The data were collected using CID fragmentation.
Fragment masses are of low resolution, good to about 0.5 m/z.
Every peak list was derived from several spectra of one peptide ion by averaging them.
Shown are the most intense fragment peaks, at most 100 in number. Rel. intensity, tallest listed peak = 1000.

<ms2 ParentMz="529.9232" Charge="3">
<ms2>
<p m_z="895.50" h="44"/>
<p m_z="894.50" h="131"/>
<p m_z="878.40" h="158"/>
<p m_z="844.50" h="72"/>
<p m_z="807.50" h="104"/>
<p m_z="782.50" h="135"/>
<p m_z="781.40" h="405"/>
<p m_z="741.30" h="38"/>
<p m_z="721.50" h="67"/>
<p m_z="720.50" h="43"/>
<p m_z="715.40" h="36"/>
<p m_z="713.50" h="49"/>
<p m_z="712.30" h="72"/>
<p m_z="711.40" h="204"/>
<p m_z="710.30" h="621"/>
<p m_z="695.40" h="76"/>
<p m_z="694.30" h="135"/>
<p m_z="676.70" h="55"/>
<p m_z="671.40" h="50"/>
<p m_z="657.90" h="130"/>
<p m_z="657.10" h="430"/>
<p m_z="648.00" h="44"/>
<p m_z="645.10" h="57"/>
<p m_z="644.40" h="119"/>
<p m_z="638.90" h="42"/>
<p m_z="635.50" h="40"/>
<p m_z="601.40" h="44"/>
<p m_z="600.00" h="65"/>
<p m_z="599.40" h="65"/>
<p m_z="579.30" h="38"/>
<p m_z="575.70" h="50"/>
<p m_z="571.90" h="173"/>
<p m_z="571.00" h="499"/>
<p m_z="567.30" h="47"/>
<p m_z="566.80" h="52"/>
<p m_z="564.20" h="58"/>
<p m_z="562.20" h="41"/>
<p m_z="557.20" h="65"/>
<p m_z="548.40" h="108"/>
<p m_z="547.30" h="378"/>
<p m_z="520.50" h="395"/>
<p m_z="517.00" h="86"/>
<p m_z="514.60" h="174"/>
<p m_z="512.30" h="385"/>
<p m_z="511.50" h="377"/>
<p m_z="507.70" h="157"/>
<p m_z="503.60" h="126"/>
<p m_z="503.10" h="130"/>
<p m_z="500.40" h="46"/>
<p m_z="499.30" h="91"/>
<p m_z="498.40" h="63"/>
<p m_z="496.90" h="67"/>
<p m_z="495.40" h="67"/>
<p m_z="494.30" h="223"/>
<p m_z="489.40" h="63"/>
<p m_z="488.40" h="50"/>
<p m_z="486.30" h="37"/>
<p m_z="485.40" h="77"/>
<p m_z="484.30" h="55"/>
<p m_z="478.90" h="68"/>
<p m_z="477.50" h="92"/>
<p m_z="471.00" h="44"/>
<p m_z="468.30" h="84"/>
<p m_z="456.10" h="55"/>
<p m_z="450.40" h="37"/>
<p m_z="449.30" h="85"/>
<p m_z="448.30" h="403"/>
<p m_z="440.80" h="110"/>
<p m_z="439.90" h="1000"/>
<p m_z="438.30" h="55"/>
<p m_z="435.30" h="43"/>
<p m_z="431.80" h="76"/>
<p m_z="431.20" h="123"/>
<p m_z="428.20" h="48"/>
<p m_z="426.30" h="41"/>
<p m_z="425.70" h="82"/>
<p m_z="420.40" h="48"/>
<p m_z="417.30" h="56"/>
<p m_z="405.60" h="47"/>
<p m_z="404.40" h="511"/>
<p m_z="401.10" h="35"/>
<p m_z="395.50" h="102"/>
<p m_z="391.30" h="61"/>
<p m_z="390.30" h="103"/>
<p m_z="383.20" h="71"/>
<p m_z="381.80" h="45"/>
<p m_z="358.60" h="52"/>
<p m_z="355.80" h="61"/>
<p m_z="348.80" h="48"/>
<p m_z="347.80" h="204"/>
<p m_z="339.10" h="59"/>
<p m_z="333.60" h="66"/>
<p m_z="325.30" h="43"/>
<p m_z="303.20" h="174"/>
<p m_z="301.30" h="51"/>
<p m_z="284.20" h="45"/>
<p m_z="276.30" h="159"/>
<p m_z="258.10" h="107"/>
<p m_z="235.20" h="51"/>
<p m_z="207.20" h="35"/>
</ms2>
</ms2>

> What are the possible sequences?
YHHQGALAYVGDEK
ID confidence: very strong

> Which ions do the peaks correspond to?
276.30	y2
347.80	b6++
404.40	b7++
438.30	b3
439.90	b8++
448.30	y4
449.30	y4 iso1
511.50	y10++
547.30	y5
548.40	y5 iso1
571.00	b10++
644.40	y12++
657.10	b12++
694.30	b6
695.40	b6 iso1
710.30	y6
711.40	y6 iso1
781.40	y7
782.50	y7 iso1
807.50	b7
878.40	b8
894.50	y8
895.50	y8 iso1

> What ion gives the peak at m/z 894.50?
m/z 894.50 corresponds to y8, i.e. the last 8 residues (LAYVGDEK), charge 1+.

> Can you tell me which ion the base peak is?
m/z 439.90 = b8++; the first 8 residues (YHHQGALA), charge 2+.